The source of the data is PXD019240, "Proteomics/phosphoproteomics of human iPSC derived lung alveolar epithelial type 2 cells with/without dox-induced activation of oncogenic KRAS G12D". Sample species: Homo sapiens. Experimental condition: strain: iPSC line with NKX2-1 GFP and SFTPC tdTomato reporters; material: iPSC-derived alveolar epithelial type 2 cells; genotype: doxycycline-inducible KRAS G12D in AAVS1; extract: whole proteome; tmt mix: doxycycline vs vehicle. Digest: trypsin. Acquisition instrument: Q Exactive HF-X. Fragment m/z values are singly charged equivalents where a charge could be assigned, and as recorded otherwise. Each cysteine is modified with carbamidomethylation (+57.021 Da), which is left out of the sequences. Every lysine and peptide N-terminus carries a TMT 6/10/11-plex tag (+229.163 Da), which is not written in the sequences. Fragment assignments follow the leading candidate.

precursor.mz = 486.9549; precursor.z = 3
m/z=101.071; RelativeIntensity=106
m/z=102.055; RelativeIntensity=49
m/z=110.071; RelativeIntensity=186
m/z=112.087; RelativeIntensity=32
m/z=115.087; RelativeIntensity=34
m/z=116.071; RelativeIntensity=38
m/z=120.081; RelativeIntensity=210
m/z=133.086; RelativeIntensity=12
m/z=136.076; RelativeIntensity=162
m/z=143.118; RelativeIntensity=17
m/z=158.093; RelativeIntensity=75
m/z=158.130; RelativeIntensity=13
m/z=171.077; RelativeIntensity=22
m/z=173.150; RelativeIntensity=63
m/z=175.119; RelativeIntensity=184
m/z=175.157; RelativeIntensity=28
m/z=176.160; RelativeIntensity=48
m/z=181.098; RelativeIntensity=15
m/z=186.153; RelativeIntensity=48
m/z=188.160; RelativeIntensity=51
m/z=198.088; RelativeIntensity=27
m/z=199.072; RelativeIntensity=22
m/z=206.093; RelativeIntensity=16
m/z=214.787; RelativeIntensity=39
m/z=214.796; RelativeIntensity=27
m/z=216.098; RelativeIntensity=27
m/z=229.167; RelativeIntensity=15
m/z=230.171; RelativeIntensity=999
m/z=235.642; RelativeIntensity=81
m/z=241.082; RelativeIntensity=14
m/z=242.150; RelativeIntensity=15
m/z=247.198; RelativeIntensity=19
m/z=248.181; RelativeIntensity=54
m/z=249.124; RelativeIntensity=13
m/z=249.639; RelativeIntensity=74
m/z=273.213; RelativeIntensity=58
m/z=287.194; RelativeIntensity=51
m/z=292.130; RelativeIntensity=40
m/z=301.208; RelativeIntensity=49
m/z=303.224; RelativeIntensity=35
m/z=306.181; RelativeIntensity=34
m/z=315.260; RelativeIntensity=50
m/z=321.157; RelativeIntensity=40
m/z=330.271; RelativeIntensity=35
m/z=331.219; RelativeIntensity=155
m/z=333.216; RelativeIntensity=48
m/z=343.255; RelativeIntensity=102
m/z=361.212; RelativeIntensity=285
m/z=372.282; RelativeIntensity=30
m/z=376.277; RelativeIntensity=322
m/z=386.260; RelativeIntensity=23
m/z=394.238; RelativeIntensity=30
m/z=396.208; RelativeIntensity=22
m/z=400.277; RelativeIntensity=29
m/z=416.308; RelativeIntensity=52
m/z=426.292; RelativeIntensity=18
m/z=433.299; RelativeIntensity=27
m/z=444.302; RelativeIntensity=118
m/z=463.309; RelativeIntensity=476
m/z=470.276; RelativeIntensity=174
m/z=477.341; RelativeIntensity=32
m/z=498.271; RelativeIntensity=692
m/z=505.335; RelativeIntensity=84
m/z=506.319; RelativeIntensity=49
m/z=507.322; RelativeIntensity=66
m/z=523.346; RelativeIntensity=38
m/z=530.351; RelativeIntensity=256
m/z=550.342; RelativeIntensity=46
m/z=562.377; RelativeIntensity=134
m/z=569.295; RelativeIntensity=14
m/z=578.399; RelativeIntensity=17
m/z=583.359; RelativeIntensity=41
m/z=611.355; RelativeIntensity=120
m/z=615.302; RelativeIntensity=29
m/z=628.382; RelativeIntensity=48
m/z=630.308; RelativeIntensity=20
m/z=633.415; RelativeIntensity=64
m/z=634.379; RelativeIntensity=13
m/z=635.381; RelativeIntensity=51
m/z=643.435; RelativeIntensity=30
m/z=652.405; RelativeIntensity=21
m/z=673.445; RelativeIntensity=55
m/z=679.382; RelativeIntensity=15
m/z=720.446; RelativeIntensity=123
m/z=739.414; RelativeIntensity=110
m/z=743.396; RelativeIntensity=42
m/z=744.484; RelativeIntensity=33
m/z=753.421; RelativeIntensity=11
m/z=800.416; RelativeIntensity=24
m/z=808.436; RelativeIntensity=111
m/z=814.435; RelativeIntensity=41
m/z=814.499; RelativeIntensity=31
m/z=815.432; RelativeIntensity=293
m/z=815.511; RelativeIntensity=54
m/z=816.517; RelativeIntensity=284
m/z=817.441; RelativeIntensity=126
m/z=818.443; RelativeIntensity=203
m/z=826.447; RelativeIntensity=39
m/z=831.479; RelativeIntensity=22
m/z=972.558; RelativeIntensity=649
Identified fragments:
y1: 376.28
y2: 463.31
y3: 562.38
y4: 633.42
y5: 720.45
b1: 361.21
b2: 498.27
b2^2+: 249.64
b3: 611.36
b3^2+: 306.18
b4: 739.41
b5: 826.45
y6-NH3: 831.48
b5-H2O: 808.44
a1: 333.22
a2: 470.28
a3: 583.36
Imm-Q: 101.07
Imm-H: 110.07
tag ion: 230.17
Peptide call: MHIQSAVSK
Chance of being right: 99%
Chemical formula: C58[13C]8H113N15[15N]2O17S | Calculated monoisotopic mass: 1457.8430 Da | Precursor mass error: -0.1 ppm | Explained intensity: 45% | Bonds covered: 8 of 8 | Protein match: Biorientation of chromosomes in cell division protein 1-like 1 (BOD1L1, Q8NFC6) | Location: 1207-1215 | Organism: Homo sapiens | Neutral mass: 1457.843 Da | Residues whose order the peaks leave open: none